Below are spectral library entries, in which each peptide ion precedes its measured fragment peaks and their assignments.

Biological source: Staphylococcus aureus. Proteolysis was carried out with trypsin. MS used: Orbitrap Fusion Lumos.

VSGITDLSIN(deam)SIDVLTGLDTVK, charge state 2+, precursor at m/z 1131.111
120.080,5
143.117,5
147.112,5 <y1>
187.107,4 <b2>
201.123,5 <internal-LS>
204.134,5
226.118,8 <b3-H2O>
230.077,11
244.129,7 <b3>
301.114,17
329.219,13 <y3-H2O>
330.166,5 <internal-ITD>
341.182,5
357.214,4 <b4>
371.166,4
387.188,7 <internal-GITD>
399.187,6
410.203,6
414.197,6
426.235,5
456.209,8
462.255,7 <y4>
474.219,8
530.249,4
555.278,6 <b6-H2O>
569.292,7
573.289,9 <b6>
587.304,10
624.294,7
632.361,20 <y6>
643.328,5
644.359,4
656.323,5
686.370,4 <b7>
733.409,28 <y7>
737.383,5
755.393,8 <b8-H2O>
797.410,6
846.494,24 <y8>
896.456,6
924.500,4
945.562,21 <y9>
983.489,5
1060.585,17 <y10>
1071.561,4
1072.578,5 <y21-H2O^2+>
1173.670,15 <y11>
1212.582,14
1260.705,33 <y12>
1299.669,5
1357.715,8 <y13-H2O>
1358.700,5 <y13-NH3>
1375.730,100 <y13>
1421.676,5
1423.694,5
1470.786,5
1488.813,38 <y14>
1535.705,9
1557.823,5 <y15-H2O>
1575.847,58 <y15>
1688.929,13 <y16>
1720.814,5
1803.956,12 <y17>
1903.991,15
Confidence: near certain, 99%

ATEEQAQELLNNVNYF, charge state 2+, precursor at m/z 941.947
120.080,19 <F immonium>
124.074,10
136.075,96 <Y immonium>
136.696,10
143.627,9
146.058,14
155.081,17 <b2-H2O>
166.086,10 <y1>
173.092,21 <b2>
173.127,11
195.037,14
195.306,14
195.329,12
200.102,16 <internal-QA>
201.122,12
214.118,30 <internal-NV>
215.138,15
228.135,16 <internal-LN>
229.093,30 <internal-NN>
241.083,18
250.118,100 <internal-NY-CO>
258.108,20 <internal-EQ>
278.113,39 <internal-NY>
284.124,29 <b3-H2O>
311.135,34
328.161,39 <internal-QAQ>
329.151,54 <y2>
342.174,18 <internal-LNN>
387.152,24 <internal-EEQ>
431.178,35 <b4>
440.175,23
559.233,45 <b5>
605.254,26
612.266,28 <b6-H2O>
630.276,40 <b6>
633.243,19
870.358,28 <b8-NH3>
887.372,55 <b8>
1000.458,30 <b9>
Confidence: near certain, 99%